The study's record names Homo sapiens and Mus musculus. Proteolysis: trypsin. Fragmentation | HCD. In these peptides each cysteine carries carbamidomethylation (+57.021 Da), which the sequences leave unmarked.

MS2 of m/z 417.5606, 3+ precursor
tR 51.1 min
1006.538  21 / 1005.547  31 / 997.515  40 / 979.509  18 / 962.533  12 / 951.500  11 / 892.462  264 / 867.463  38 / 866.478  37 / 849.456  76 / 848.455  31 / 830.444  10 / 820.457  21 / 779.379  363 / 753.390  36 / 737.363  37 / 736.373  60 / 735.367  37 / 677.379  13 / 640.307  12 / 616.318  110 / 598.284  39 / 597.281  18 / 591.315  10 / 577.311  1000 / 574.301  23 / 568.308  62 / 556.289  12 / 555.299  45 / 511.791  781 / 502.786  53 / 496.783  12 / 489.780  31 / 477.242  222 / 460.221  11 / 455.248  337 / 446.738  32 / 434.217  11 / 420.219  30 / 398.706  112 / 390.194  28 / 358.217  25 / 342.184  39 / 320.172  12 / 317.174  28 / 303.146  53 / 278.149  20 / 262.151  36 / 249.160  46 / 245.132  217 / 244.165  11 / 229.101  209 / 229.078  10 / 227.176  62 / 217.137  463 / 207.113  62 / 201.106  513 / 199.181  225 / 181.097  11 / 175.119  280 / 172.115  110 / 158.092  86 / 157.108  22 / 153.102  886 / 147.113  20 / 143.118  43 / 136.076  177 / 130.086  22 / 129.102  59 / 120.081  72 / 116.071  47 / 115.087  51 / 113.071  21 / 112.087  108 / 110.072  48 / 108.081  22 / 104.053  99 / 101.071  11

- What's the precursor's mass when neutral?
  Applying (m/z − 1.00728) × 3 yields 1249.660 Da.

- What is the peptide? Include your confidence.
  PMIIYRGGTSR
Confidence in the match: firm

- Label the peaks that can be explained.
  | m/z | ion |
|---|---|
| 577.311 | y10++ |
| 511.791 | y9++ |
| 201.106 | a2 |
| 217.137 | MI-CO internal |
| 779.379 | y7-NH3 |
| 455.248 | y8++ |
| 175.119 | y1 |
| 892.462 | y8-NH3 |
| 199.181 | II-CO internal |
| 477.242 | y5 |
| 245.132 | MI internal |
| 229.101 | b2 |
| 136.076 | Imm-Y |
| 398.706 | y7++ |
| 616.318 | y6-NH3 |
| 112.087 | Imm-R-NH3 |
| 104.053 | Imm-M |
| 158.092 | y1-NH3 |
| 227.176 | II internal |
| 568.308 | y10-H2O++ |
| 502.786 | y9-H2O++ |
| 342.184 | b3 |
| 262.151 | y2 |
| 446.738 | y8-NH3++ |
| 1005.547 | y9-NH3 |
| 420.219 | y4 |
| 390.194 | y7-NH3++ |
| 317.174 | y6++ |
| 358.217 | MII internal |
| 157.108 | y1-H2O |
| 320.172 | YR internal |
| 434.217 | YRGG internal |

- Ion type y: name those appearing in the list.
  y1, y2, y4, y5, y6, y7, y8, y9 and y10.

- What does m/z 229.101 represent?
  The m/z 229.101 peak is b2, meaning the first 2 residues (PM), charge 1+.

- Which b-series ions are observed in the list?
  b2 and b3.

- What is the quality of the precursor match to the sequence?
  The computed m/z is 417.5607; the error is therefore -0.1 ppm.